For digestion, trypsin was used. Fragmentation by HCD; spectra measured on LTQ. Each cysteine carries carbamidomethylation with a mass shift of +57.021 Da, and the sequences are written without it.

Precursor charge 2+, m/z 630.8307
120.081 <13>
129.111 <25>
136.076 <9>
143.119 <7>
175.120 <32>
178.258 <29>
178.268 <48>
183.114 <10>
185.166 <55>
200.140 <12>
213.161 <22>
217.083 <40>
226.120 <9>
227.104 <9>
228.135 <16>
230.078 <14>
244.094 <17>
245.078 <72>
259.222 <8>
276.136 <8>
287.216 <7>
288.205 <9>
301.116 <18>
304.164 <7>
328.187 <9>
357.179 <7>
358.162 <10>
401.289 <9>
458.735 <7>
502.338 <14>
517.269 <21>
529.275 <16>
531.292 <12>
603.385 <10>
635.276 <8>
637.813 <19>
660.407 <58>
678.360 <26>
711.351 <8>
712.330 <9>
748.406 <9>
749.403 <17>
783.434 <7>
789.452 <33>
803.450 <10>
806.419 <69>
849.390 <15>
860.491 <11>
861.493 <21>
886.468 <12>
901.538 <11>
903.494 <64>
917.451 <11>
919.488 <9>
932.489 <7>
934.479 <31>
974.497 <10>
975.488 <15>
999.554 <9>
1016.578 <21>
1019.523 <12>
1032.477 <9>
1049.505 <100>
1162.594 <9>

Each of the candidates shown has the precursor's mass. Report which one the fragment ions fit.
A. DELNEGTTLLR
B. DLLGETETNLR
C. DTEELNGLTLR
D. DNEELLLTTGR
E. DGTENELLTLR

DELNEGTTLLR, candidate A.

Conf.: very likely, 90%
Peak annotations: 175.120 y1, 217.083 a2, 245.078 b2, 288.205 y2, 301.116 int(NEG), 357.179 int(ELN), 358.162 b3, 401.289 y3, 502.338 y4, 603.385 y5, 660.407 y6, 789.452 y7, 886.468 y8-NH3, 903.494 y8, 999.554 y9-NH3, 1016.578 y9
Another precursor seems to contribute: VLDQGAFNLER/2 at m/z 631.33, with 213.161 b2, 304.164 y2, 328.187 b3, 531.292 y4, 678.360 y5, 749.403 y6, 806.419 y7, 934.479 y8, 1049.505 y9, 1162.594 y10